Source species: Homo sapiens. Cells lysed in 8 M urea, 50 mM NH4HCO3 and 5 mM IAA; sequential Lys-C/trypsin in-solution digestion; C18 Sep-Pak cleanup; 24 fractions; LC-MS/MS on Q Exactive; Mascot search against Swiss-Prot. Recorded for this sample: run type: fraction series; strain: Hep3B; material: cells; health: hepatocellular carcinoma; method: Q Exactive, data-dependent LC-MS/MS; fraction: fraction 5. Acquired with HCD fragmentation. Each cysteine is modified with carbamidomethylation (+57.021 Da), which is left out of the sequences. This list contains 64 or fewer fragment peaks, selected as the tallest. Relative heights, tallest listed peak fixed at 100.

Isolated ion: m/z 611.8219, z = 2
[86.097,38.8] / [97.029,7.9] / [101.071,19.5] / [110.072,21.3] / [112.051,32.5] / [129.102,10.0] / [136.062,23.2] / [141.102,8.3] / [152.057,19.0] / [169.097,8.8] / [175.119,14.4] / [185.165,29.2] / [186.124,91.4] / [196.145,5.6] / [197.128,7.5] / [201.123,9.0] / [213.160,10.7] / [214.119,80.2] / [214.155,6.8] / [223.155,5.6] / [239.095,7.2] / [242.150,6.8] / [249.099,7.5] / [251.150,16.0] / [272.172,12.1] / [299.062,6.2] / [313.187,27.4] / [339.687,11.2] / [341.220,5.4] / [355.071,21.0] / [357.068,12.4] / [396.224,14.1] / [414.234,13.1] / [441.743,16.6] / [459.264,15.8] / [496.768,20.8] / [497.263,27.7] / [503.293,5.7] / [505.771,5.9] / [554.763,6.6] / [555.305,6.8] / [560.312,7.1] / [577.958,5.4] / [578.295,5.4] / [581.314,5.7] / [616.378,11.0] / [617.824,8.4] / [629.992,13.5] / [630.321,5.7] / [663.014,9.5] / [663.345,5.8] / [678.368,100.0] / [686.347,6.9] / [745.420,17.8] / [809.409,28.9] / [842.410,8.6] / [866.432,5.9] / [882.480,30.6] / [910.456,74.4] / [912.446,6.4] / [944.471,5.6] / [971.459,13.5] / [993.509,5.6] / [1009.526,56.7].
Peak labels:
175.119 y1
272.172 y2
581.314 y5
678.368 y6
339.687 y6^2+
809.409 y7
910.456 y8
1009.526 y9
214.119 b2
313.187 b3
414.234 b4
396.224 b4-H2O
186.124 a2
201.123 internal VT
110.072 imm. H
Suggested sequence: NVVTMPTAHPR - 99%
Chemical formula: C52H87N17O15S
Precursor mass error: +0.3 ppm
Bond coverage: 7 of 10
Protein match: Treacle protein (TCOF1, Q13428)
Taxon: Homo sapiens
Observed mass: 1221.629 Da